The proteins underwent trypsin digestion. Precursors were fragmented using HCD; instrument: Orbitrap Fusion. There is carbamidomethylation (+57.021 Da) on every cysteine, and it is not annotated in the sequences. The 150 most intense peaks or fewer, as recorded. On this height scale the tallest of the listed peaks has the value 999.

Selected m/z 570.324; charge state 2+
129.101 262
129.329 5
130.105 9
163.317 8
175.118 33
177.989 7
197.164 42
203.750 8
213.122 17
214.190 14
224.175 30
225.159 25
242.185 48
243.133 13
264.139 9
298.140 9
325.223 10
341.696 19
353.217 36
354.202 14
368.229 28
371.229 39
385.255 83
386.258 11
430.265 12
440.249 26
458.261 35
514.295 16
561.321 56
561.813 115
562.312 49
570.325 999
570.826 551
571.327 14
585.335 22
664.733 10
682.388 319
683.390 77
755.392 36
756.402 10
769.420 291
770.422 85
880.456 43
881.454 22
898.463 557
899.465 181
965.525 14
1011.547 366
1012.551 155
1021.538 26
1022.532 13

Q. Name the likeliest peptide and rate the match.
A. KLESPAQ[+0.9840]PLR
Reliability: confident, 99%

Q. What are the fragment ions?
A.
570.325	parent++
898.463	y8+
570.826	parent++ 13C
1011.547	y9+
682.388	y6+
769.420	y7+
899.465	y8+ 13C
1012.551	y9+ 13C
561.813	parent-NH3++
770.422	y7+ 13C
385.255	y3+
683.390	y6+ 13C
561.321	parent-H2O++
562.312	parent-NH3++ 13C
242.185	b2+
880.456	y8-H2O+
371.229	b3+
755.392	b7+
353.217	b3-H2O+
458.261	b4+
175.118	y1+
224.175	b2-H2O+
368.229	y3-NH3+
440.249	b4-H2O+
225.159	b2-NH3+
881.454	y8-H2O+ 13C
585.335	y5+
341.696	y6++
514.295	y4+
354.202	b3-NH3+
214.190	a2+
571.327	parent++ 13C2
965.525	b9+
243.133	internal LE
430.265	a4+
386.258	y3+ 13C
756.402	b7+ 13C
298.140	internal PAQ[+0.9840]

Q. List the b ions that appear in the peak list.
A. b2, b3, b4, b7 and b9.

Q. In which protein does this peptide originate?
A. Uncharacterized protein (FEAC_03250, A0A0D8FXF9), residues 32 to 41.

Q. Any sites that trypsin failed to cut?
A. The sequence shows 1: after K1.